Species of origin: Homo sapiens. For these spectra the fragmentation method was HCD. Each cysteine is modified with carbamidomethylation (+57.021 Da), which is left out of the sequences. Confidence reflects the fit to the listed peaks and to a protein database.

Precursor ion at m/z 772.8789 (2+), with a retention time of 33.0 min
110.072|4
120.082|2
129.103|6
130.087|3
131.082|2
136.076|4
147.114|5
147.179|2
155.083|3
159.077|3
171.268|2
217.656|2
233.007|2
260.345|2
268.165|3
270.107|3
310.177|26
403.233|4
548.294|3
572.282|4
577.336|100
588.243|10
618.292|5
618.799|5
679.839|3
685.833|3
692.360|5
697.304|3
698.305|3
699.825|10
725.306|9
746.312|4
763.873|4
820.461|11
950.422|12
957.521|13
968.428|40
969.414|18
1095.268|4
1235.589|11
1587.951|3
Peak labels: y1 +K 147.114, y2 +Y 310.177, y5 +PGI 577.336, y6 +D 692.360, y7 +K 820.461, y8 +H 957.521, y11^2 +YTH 679.839, b5 588.243, b6 +H 725.306, b8 +KD 968.428, b11 +PGI 1235.589, b11^2 618.292, b12^2 +Y 699.825, y1-18 129.103, y1-17 130.087, b8-18 950.422, a2 159.077, a6 697.304, precursor-18^2 763.873, int(PG) 155.083, int(PGI) 268.165, int(DPG) 270.107, immonium H 110.072, immonium Y 136.076, b11^2 iso1 618.799
Leading candidate: GEYTHHKDPGIYK
Match probability: 0.99
Calculated mass: 1543.7419 Da
Bonds covered: 7 of 12
From protein: Methionine-R-sulfoxide reductase B3 (MSRB3, Q8IXL7)
Species: Homo sapiens
Residues whose order the peaks leave open: G1-E2, Y3-H5, P9-I11